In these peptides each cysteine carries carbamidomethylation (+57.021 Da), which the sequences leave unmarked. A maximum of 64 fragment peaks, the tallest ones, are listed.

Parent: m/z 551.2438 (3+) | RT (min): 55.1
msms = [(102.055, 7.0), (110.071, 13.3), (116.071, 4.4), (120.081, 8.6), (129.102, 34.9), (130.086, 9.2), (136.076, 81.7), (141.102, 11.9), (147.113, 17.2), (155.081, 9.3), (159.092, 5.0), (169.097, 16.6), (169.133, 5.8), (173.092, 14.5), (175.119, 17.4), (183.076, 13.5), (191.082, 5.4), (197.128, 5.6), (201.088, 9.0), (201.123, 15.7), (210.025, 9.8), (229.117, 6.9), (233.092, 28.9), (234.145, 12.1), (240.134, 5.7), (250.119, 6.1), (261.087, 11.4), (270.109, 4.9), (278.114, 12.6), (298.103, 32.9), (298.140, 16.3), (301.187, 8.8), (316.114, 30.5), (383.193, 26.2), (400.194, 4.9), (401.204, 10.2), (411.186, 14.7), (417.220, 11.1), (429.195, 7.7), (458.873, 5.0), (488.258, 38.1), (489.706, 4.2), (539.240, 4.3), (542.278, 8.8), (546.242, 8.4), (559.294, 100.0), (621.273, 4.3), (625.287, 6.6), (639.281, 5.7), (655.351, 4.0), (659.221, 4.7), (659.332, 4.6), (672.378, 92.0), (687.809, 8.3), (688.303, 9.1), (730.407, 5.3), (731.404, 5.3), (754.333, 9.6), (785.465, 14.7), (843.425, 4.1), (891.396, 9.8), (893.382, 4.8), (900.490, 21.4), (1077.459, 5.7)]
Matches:
- YNPAEWHENNYSK (confidence 0.99)
Theoretical neutral mass: 1650.7063 Da; Intensity explained: 30%; Cleavages seen: 8 of 12; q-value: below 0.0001; Residues the ladder does not order: Y1-N2, A4-E5, N9-Y11
Marked peaks:
- imm E, 102.055
- imm H, 110.071
- y1-H2O, 129.102
- y1-NH3, 130.086
- imm Y, 136.076
- y1, 147.113
- imm W, 159.092
- y2, 234.145
- a2, 250.119
- b2-NH3, 261.087
- b2, 278.114
- internal PAE, 298.140
- y11 3+, 458.873
- y8 2+, 539.240
- internal PAEWH, 621.273
- y5, 625.287
- y10 2+, 639.281
- y11 2+, 687.809
- y6, 754.333
- y7, 891.396
- y8, 1077.459

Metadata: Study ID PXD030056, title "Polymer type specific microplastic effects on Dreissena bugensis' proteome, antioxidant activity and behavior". organism=Dreissena rostriformis bugensis. The sample: material: digestive gland. Cleavage enzyme: trypsin. Measured on Q Exactive HF-X.